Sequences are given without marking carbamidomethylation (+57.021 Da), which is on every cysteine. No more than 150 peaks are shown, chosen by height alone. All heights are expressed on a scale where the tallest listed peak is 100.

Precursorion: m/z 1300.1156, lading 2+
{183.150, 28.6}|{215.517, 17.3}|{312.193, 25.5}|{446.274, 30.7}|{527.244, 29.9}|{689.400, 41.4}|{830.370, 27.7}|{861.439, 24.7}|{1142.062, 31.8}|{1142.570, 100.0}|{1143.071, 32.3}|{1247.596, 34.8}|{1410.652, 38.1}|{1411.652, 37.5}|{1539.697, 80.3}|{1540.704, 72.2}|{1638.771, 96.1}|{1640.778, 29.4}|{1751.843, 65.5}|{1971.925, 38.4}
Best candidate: DGGSPITGYLVEYQEEGDKDWIK
Match confidence: confident, 99%
Runners-up: none
PTMs: none | Chemical formula: C116H171N27O41 | Calculated monoisotopic mass: 2598.2126 Da | Precursor mass error: +1.6 ppm | Intensity explained: 76% | Source protein: Titin (Ttn, A2ASS6) | Protein positions: 19225-19247 | Measured neutral mass: 2598.217 Da
Fragment ions:
- y3 +WIK, 446.274
- y5 +KD, 689.400
- y7 +GD, 861.439
- y10 +QEE, 1247.596
- y11 +Y, 1410.652
- y12 +E, 1539.697
- y13 +V, 1638.771
- y14 +L, 1751.843
- y16 +GY, 1971.925
- y19²⁺ +PIT, 1142.062
- b6, 527.244
- b9-H2O, 830.370
- internal PIT, 312.193
- y11 13C, 1411.652
- y12 13C, 1540.704

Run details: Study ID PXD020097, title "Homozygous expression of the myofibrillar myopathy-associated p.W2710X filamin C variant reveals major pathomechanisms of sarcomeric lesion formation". Sample from Mus musculus. Conditions of this sample: material: soleus muscle fiber sarcoplasm, laser-microdissected; extract: tryptic digest. The protein sample was treated with trypsin for digestion. Mass spectrometer used: Q Exactive.